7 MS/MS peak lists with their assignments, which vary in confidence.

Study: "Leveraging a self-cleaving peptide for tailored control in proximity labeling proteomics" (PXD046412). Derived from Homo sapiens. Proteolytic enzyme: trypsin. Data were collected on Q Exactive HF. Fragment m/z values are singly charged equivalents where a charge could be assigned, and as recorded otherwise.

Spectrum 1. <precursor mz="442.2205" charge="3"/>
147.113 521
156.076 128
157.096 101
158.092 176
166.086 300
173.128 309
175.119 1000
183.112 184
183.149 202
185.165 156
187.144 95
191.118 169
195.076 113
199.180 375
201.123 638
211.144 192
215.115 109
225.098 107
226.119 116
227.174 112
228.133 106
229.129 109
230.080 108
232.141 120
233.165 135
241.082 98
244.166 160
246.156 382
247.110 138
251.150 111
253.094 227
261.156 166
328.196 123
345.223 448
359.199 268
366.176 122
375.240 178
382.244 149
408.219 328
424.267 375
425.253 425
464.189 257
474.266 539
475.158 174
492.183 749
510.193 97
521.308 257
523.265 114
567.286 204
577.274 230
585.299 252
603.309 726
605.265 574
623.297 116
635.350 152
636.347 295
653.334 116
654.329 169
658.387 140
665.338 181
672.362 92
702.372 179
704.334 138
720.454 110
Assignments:
175.119  y1 +R
246.156  y2 +A
345.223  y3 +V
474.266  y4 +E
603.309  y5 +E
702.372  y6 +V
510.193  b4
158.092  y1-NH3
229.129  y2-NH3
328.196  y3-NH3
585.299  y5-H2O
241.082  b2-NH3
492.183  b4-H2O
605.265  b5-H2O
704.334  b6-H2O
366.176  internal DHL
Top hit: EQDHLVEEVAR, very high, 99%
PTMs: none | Error: -1.7 ppm

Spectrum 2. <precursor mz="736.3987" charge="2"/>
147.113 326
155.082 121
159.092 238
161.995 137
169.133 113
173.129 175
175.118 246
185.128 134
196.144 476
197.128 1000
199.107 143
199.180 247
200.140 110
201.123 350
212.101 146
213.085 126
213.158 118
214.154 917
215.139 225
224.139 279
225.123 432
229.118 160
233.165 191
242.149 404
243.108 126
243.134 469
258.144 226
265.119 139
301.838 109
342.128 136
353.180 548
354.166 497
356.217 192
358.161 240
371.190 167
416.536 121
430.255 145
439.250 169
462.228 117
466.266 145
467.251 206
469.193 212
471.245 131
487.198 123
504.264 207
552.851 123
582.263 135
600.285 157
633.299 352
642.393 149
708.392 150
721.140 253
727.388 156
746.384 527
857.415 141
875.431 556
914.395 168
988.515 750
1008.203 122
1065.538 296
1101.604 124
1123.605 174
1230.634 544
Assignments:
147.113  y1 +K
504.264  y4 +DLE
633.299  y5 +E
746.384  y6 +L
875.431  y7 +E
988.515  y8 +L
1101.604  y9 +I
1230.634  y10 +E
242.149  b2 +QI
371.190  b3 +E
258.144  y2-H2O
857.415  y7-H2O
224.139  b2-H2O
225.123  b2-NH3
353.180  b3-H2O
354.166  b3-NH3
466.266  b4-H2O
467.251  b4-NH3
708.392  b6-H2O
1065.538  b9-H2O
214.154  a2
727.388  parent-H2O^2+
201.123  internal DL-CO
215.139  internal IE-CO
229.118  internal DL
243.134  internal IE
356.217  internal IEI
358.161  internal LED
471.245  internal LEDL
487.198  internal ELED
Top hit: QIEILELEDLEK, very high, 99%
PTMs: none | Error: +0.8 ppm

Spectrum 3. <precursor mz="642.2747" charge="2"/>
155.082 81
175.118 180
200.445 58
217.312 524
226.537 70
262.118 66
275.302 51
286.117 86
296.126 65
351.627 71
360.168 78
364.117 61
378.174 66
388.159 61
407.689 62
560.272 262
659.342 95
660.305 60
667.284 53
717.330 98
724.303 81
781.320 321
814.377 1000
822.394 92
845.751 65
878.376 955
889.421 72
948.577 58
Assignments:
175.118  y1 +R
667.284  y7
724.303  y8 +G
781.320  y9 +G
878.376  y10 +P
262.118  b3 +GGF
660.305  y8-CH4SO
717.330  y9-CH4SO
814.377  y10-CH4SO
388.159  b5-H2O
Top hit: GGFGSPGGGSGGM[+15.9949]SR, high, 90%
PTMs: oxidation on M13 | Error: -0.9 ppm

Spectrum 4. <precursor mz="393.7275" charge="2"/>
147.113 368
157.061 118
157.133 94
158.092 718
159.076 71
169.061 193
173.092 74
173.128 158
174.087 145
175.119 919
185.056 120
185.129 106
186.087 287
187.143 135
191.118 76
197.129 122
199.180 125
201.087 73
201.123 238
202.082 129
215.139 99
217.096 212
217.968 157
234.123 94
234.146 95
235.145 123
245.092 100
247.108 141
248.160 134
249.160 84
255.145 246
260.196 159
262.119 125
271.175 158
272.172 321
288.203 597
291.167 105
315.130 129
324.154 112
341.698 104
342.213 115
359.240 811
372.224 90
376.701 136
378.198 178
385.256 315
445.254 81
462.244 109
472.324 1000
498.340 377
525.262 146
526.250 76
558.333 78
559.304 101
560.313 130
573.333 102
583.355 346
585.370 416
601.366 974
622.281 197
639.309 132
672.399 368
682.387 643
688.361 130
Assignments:
175.119  y1 +R
288.203  y2 +L
359.240  y3 +A
472.324  y4 +I
601.366  y5 +E
672.399  y6 +A
186.087  b2 +NA
315.130  b3 +E
271.175  y2-NH3
342.213  y3-NH3
583.355  y5-H2O
169.061  b2-NH3
158.092  a2
157.133  internal IA-CO
173.092  internal AE-CO
185.129  internal IA
201.087  internal AE
Top hit: NAEIALR, very high, 99%
PTMs: none | Error: +1.1 ppm

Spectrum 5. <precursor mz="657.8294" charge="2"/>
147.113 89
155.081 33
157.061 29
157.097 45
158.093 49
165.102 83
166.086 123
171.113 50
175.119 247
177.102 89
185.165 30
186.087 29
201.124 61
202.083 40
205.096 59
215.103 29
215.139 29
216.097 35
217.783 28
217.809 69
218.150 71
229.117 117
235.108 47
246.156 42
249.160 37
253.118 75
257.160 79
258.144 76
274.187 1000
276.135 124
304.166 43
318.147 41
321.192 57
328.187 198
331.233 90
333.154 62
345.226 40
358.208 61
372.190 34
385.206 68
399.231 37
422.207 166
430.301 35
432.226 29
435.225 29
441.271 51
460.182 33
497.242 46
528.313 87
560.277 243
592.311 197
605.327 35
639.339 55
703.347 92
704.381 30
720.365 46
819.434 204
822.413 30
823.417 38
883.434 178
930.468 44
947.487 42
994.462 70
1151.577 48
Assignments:
147.113  y1 +K
422.207  y3 +M[+15.9949]Q
592.311  y5 +GI
720.365  y6 +Q
883.434  y7 +Y
157.097  b2 +VG
304.166  b3 +F
432.226  b4 +Q
257.160  y2-H2O
258.144  y2-NH3
358.208  y3-CH4SO
528.313  y5-CH4SO
703.347  y6-NH3
819.434  y7-CH4SO
994.462  y8-NH3
1151.577  y10-CH4SO
Top hit: VGFQYQGIM[+15.9949]QK, very high, 99%
PTMs: oxidation on M9 | Error: +0.3 ppm

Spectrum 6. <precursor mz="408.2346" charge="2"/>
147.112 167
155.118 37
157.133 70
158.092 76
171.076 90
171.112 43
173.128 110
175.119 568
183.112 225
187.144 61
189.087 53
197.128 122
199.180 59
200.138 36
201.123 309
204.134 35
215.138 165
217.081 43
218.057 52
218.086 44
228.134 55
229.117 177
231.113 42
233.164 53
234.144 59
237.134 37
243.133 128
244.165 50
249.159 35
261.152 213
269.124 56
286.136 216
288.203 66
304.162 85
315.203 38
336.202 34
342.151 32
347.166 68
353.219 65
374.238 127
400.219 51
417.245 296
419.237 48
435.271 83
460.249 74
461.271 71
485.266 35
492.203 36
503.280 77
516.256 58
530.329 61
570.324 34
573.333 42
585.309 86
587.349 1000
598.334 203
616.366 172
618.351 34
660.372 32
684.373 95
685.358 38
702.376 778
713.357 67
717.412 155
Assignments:
175.119  y1 +R
304.162  y2 +E
417.245  y3 +L
530.329  y4 +L
587.349  y5 +G
702.376  y6 +D
229.117  b2 +LD
286.136  b3 +G
158.092  y1-NH3
400.219  y3-NH3
570.324  y5-NH3
684.373  y6-H2O
201.123  a2
171.112  internal GL
215.138  internal LE-CO
243.133  internal LE
Top hit: LDGLLER, low, 50%; alternatively IDGILER, low, 50%
These differ only by I and L, which have the same mass.

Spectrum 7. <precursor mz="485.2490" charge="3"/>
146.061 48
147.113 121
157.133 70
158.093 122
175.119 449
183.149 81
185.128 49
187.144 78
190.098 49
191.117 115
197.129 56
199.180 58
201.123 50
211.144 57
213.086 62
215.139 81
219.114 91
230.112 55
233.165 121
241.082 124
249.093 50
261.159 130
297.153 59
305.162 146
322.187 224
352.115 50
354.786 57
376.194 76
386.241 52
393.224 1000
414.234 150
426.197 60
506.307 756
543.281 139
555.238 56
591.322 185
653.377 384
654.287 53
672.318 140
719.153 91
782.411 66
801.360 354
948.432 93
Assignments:
175.119  y1 +R
322.187  y2 +F
393.224  y3 +A
506.307  y4 +L
653.377  y5 +F
782.411  y6 +E
414.234  b4
543.281  b5 +E
672.318  b6 +E
801.360  b7 +E
948.432  b8 +F
158.093  y1-NH3
305.162  y2-NH3
376.194  y3-NH3
297.153  b3-H2O
386.241  a4
157.133  internal LA-CO
185.128  internal LA
191.117  internal AF-CO
219.114  internal AF
233.165  internal FL-CO
261.159  internal FL
Top hit: KADVEEEFLAFR, very high, 99%
PTMs: none | Error: +0.2 ppm